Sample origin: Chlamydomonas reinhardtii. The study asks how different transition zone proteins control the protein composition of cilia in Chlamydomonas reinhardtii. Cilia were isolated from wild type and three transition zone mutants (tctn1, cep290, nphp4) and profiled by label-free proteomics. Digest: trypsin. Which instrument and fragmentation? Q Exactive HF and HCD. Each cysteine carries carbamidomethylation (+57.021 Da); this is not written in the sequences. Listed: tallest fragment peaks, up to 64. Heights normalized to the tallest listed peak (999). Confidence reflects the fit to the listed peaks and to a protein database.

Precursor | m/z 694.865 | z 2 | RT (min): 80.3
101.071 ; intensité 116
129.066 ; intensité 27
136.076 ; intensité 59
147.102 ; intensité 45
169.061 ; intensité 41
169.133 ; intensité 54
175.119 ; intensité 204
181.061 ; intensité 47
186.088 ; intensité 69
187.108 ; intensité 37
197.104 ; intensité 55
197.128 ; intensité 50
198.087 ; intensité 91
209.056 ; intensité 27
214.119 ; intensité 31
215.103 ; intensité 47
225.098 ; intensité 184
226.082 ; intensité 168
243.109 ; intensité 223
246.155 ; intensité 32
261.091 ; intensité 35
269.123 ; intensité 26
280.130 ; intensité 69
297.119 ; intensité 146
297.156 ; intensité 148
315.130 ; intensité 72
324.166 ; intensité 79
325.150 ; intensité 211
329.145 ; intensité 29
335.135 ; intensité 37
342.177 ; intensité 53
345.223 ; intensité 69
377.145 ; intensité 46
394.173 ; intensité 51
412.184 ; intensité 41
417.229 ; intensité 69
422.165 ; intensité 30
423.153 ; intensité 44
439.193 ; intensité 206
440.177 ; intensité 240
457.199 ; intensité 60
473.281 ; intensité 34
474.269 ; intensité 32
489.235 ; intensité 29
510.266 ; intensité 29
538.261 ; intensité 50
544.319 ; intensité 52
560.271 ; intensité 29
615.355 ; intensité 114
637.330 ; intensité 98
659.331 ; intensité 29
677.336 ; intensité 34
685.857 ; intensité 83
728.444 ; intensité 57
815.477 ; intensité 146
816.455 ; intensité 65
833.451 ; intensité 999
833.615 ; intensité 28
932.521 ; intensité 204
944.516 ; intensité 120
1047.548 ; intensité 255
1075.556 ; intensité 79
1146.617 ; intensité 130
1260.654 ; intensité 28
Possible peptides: {"QNVDVPVYEAVR": "99%"}
Molecular formula: C61H97N17O20 | Theoretical neutral mass: 1387.7096 Da | Bond coverage: 9 of 11 | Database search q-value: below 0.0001
Assignments: a1 (101.071), immonium Y (136.076), internal-VP-CO (169.133), y1 (175.119), internal-VD-CO (187.108), internal-VP (197.128), internal-NV (214.119), internal-VD (215.103), b2-H2O (225.098), b2-NH3 (226.082), b2 (243.109), b3-H2O (324.166), b3-NH3 (325.150), internal-NVD (329.145), b3 (342.177), y3 (345.223), y7++ (417.229), b4-H2O (439.193), b4-NH3 (440.177), b4 (457.199), y4 (474.269), internal-PVYE (489.235), b5-H2O (538.261), internal-PVYEA (560.271), y5 (637.330), precursor-H2O++ (685.857), y7 (833.451), y8 (932.521), y9 (1047.548), y10 (1146.617), y11 (1260.654)
Apparently also in the isolation window: EGQMESLAANIAR (2+, m/z 695.34): y2 (246.155), b3 (315.130), y4 (473.281), y5 (544.319), y6 (615.355), y7 (728.444), y8 (815.477), y9 (944.516), y10 (1075.556)